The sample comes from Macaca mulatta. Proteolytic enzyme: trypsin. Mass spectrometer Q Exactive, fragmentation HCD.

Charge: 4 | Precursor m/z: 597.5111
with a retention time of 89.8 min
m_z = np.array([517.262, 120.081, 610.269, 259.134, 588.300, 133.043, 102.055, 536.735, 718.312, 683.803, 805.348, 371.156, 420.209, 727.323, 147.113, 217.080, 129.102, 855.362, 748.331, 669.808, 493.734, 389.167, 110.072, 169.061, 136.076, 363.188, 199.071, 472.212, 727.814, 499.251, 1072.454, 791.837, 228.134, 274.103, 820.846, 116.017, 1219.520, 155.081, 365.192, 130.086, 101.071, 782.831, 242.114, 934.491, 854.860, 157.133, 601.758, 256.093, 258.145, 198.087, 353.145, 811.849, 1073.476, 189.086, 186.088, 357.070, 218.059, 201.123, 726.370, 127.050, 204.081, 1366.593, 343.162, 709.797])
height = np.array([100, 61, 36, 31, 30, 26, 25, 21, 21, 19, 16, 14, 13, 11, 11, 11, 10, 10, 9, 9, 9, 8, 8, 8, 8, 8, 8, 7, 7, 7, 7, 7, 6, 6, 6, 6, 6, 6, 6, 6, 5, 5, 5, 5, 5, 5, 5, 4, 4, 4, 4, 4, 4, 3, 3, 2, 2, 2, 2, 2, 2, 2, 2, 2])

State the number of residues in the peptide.
Its length is 20 residues.

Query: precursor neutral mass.
Computed: 2386.015 Da. Method: (m/z − 1.00728) × 4.

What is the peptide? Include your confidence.
INHC[Carbamidomethyl]RFDEFFSEGC[Carbamidomethyl]APGSEK
Chance of being right: 0.99

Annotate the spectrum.
147.113 (y1), 363.188 (y3), 420.209 (y4), 517.262 (y5), 259.134 (y5^2+), 588.300 (y6), 748.331 (y7), 805.348 (y8), 228.134 (b2), 365.192 (b3), 472.212 (b7^2+), 1072.454 (b8), 536.735 (b8^2+), 1219.520 (b9), 610.269 (b9^2+), 1366.593 (b10), 683.803 (b10^2+), 727.323 (b11^2+), 791.837 (b12^2+), 129.102 (y1-H2O), 130.086 (y1-NH3), 258.145 (y2-H2O), 499.251 (y5-H2O), 601.758 (b9-NH3^2+), 718.312 (b11-H2O^2+), 782.831 (b12-H2O^2+), 811.849 (b13-NH3^2+), 155.081 (internal PG), 189.086 (internal SE-CO), 199.071 (internal SE-H2O), 217.080 (internal SE), 218.059 (internal GC[Carbamidomethyl]), 242.114 (internal PGS), 256.093 (internal SEG-H2O), 274.103 (internal SEG), 371.156 (internal PGSE), 102.055 (imm(E)), 110.072 (imm(H)), 120.081 (imm(F)), 133.043 (imm(C(cam)))

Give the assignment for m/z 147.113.
Assignment for m/z 147.113: y1, i.e. the last residue (K), charge 1+.